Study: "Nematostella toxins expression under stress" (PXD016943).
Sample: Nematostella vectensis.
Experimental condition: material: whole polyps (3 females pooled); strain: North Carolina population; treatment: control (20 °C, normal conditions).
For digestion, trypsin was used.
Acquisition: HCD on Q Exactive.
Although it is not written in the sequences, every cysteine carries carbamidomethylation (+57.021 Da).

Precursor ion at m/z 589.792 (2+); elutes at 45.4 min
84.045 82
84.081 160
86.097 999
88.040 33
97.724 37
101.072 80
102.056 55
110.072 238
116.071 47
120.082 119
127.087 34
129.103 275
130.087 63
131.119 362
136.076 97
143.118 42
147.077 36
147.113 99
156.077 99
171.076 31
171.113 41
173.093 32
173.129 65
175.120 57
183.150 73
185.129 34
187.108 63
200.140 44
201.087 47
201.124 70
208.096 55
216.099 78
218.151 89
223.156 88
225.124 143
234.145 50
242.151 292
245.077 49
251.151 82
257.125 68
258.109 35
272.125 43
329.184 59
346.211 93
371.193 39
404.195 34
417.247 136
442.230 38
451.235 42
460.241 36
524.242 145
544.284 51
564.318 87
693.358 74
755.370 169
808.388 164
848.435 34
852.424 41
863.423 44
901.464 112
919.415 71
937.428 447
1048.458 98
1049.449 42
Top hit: LQEDEFAQAK (confident, 99%)
Mods: none; Calculated mass: 1177.5615 Da; Bonds covered: 8 of 9; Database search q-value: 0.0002; Protein: isocitrate lyase (NEMVEDRAFT_v1g179675, A7RM89); Order taken from the database: L1-Q2
Marked peaks: 84.045 -> imm(E-H2O), 84.081 -> imm(K-NH3), 86.097 -> imm(L/I), 88.040 -> imm(D), 101.072 -> imm(Q), 102.056 -> imm(E), 120.082 -> imm(F), 129.103 -> y1-H2O, 130.087 -> y1-NH3, 147.113 -> y1, 200.140 -> y2-H2O, 201.124 -> y2-NH3, 218.151 -> y2, 225.124 -> b2-NH3, 242.151 -> b2, 245.077 -> int(ED), 258.109 -> int(QE), 329.184 -> y3-NH3, 346.211 -> y3, 371.193 -> b3, 417.247 -> y4, 524.242 -> y9-H2O 2+, 564.318 -> y5, 693.358 -> y6, 808.388 -> y7, 919.415 -> y8-H2O, 937.428 -> y8, 1048.458 -> y9-NH3